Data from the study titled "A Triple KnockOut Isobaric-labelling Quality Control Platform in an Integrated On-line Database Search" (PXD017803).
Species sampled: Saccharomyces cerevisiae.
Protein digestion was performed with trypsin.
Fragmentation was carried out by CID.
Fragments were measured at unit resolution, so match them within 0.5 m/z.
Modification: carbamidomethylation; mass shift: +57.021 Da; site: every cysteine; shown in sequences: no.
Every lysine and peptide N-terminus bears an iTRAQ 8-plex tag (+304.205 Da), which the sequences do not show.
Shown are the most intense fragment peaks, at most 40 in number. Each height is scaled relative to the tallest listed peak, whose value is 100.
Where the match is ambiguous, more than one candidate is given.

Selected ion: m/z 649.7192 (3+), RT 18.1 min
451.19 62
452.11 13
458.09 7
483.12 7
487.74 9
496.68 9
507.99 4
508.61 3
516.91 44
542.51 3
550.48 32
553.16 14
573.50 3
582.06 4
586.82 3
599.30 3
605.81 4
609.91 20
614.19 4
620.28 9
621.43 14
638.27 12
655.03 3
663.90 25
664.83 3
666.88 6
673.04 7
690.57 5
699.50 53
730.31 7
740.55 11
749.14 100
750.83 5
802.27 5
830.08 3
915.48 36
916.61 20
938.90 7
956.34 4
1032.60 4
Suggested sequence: EATPVLPANEAVK [99%]
PTMs: only the fixed ones
Chemical formula: C73[13C]14H147N21[15N]2O26
Share of listed intensity explained: 71%
Cleavages seen: 7 of 12
Protein match: Eukaryotic initiation factor 4F subunit p130 (TIF4632, P39936)
Residues: 194-206
Protein's organism: Saccharomyces cerevisiae
Measured neutral mass: 1946.136 Da
Peak annotations: y1 (451.19) | y1 iso1 (452.11) | y7^2+ (516.91) | b8^2+ (542.51) | y2 (550.48) | y8^2+ (573.50) | b9^2+ (599.30) | y3 (621.43) | b10^2+ (663.90) | b11^2+ (699.50) | b12^2+ (749.14) | b5 (802.27) | b6 (915.48) | b6 iso1 (916.61) | y7 (1032.60)